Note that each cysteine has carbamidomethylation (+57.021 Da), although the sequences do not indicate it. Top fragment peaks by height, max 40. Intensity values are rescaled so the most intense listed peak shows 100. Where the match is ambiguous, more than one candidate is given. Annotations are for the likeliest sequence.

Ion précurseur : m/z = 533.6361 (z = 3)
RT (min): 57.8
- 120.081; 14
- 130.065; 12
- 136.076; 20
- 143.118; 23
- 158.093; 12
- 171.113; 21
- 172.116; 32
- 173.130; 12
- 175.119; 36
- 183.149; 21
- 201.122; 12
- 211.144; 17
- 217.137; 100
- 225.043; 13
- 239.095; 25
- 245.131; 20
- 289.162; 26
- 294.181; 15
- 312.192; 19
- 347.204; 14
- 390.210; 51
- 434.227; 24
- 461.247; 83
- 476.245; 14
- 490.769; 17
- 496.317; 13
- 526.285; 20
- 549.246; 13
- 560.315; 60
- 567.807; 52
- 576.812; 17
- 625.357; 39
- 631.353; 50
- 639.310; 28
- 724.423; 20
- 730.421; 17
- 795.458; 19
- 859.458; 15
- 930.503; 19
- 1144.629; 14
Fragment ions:
y1: 175.12
y3: 289.16
y4: 390.21
y5: 461.25
y6: 560.32
y7: 631.35
y8: 730.42
y9: 859.46
y10: 930.50
y12: 1144.63
b2: 245.13
y1-NH3: 158.09
a2: 217.14
int. VA-CO: 143.12
int. VA: 171.11
int. IP-CO: 183.15
int. IP: 211.14
int. PLT-H2O: 294.18
int. PLT: 312.19
int. PLTLAE: 625.36
Leading candidate: MIPLTLAEVAVATGGR, probability 0.99
Mods: none | Elemental formula: C70H123N19O21S | Mass error: +0.2 ppm | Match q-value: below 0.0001 | Source protein: UDP-N-acetylmuramoyl-tripeptide--D-alanyl-D-alanine ligase (murF, Q0RNP5) | Location: 1-16 | Species: Frankia alni | Precursor neutral mass: 1597.886 Da | Residues whose order the peaks leave open: M1-I2, P3-L4, T5-L6

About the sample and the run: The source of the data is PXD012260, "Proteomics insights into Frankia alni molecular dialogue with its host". The biological source of the sample is Frankia alni ACN14a. Sample conditions: strain: ACN14a. Digested with trypsin. Spectra from Q Exactive.